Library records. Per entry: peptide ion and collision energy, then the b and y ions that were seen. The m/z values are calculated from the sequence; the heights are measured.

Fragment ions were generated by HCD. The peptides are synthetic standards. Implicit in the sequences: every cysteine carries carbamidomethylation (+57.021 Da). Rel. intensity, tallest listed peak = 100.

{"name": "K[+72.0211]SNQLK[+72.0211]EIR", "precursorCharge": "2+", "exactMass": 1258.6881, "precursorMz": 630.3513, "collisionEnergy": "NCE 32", "mzs": [175.1190,288.1554,288.2030,309.1845,402.1983,417.2456,486.7773,530.2569,617.3617,643.3409,730.4457,843.4570,858.5043,972.5472,1059.5793,1085.5837], "intensities": [87,47,70,2,25,46,2,27,100,16,70,2,35,87,78,2], "annotation": ["y1","b2","y2","y4++","b3","y3","y7++","b4","y4","b5","y5","b6","y6","y7","y8","b8"]}

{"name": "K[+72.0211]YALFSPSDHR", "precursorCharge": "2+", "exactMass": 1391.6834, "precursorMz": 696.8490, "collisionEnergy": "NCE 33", "mzs": [175.1190,306.1484,312.1779,348.1918,364.1867,427.2048,435.2238,514.2368,548.3079,611.2896,698.3217,845.3900,958.4741,1029.5112,1192.5746], "intensities": [28,2,100,7,36,1,89,2,6,28,46,60,41,69,15], "annotation": ["y1","y5++","y2","b5++","b2","y3","b3","y4","b4","y5","y6","y7","y8","y9","y10"]}

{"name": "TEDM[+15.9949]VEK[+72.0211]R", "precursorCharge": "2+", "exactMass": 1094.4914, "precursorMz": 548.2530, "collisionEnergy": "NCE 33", "mzs": [175.1190,231.0975,375.2350,497.7291,504.2776,603.3461,750.3815], "intensities": [100,6,19,5,77,38,14], "annotation": ["y1","b2","y2","y7++","y3","y4","y5"]}

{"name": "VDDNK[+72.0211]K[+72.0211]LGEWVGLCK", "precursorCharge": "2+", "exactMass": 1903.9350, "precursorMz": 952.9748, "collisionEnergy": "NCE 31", "mzs": [147.1128,215.1026,330.1296,444.1725,477.2490,572.2800,576.3174,644.2886,743.3646,762.3967,844.4047,948.4608,1014.5102,1061.5448,1143.5529], "intensities": [100,12,4,75,42,9,7,61,2,44,17,9,12,27,37], "annotation": ["y1","b2","b3","b4","y4","b9++","y5","b5","b12++","y6","b6","y8","b8","y9","b9"]}

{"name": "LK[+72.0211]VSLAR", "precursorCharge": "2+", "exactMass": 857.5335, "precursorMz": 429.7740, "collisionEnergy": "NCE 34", "mzs": [175.1190,246.1561,314.2074,359.2401,373.2320,413.2758,446.2722,500.3079,545.3406,745.4567], "intensities": [16,3,14,3,2,1,39,1,100,36], "annotation": ["y1","y2","b2","y3","y6++","b3","y4","b4","y5","y6"]}

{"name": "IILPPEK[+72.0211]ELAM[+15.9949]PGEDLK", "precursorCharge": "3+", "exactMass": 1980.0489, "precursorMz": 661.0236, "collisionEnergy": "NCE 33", "mzs": [147.1128,227.1754,260.1969,329.6740,340.2595,375.2238,403.1917,437.3122,561.2878,658.3406,724.3529,739.4022,772.8793,805.3760,821.4056,863.5237,876.4131,989.4972,992.5663,1118.5398,1176.6875,1447.6985,1544.7512], "intensities": [19,77,21,5,8,7,3,2,8,100,3,5,4,14,41,5,18,7,14,5,4,2,3], "annotation": ["y1","b2","y2","y6++","b3","y3","y7++","b4","y5","y6","y12++","b13++","y13++","y7","y14++","b7","y8","y9","b8","y10","b10","y12","y13"]}